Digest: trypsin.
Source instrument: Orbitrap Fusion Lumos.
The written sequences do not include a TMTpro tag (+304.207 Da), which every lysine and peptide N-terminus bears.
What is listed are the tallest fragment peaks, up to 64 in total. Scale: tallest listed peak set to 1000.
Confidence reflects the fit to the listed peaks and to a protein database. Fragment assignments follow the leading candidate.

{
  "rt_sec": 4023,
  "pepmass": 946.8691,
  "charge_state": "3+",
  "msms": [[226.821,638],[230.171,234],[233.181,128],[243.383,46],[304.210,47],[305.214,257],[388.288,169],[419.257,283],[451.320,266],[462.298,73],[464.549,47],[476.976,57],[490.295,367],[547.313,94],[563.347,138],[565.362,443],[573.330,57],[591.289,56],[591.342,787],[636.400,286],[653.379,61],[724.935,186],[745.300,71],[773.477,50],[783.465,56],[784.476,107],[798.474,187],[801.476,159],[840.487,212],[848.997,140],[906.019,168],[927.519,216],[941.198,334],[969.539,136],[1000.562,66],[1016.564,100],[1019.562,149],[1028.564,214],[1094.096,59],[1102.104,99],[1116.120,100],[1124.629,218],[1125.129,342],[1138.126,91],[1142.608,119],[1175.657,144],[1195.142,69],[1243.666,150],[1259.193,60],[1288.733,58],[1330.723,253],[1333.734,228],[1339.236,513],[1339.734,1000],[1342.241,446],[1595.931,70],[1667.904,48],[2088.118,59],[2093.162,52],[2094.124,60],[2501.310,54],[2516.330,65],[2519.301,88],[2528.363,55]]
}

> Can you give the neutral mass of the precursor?
Multiplying (m/z − 1.00728) by 3 gives a neutral mass of 2837.585 Da.

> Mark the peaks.
y1 +K at 451.320, y2 +N at 565.362, y3 +A at 636.400, y4 +F at 783.465, y5 +G at 840.487, y6 +S at 927.519, y7 +T at 1028.564, y8 +N at 1142.608, y9 +T at 1243.666, y13²⁺ at 1019.562, y15²⁺ +PI at 1124.629, b1 +N at 419.257, b2 +A at 490.295, b3 +T at 591.342, b5 +PI at 801.476, b7 +TN at 1016.564, b8²⁺ +K at 724.935, b9 +F at 1595.931, b9²⁺ at 798.474, b10²⁺ +T at 848.997, b11²⁺ +N at 906.019, b15²⁺ at 1102.104, y15-NH3²⁺ at 1116.120, b3-H2O at 573.330, a2 at 462.298, a3 at 563.347, a5 at 773.477, p-NH3³⁺ at 941.198, intact tag at 305.214, y15²⁺ 13C at 1125.129

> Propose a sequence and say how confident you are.
NATPITNKFTNTSGFANK
How sure: firm, 99%

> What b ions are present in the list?
b1, b2, b3, b5, b7, b8, b9, b10, b11 and b15.

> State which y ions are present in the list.
y1, y2, y3, y4, y5, y6, y7, y8, y9, y13 and y15.

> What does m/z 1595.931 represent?
The peak at m/z 1595.931 comes from b9, that is, the first 9 residues (NATPITNKF), charge 1+.

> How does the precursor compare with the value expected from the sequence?
Taking 946.8692 as the calculated m/z, the error equals -0.1 ppm.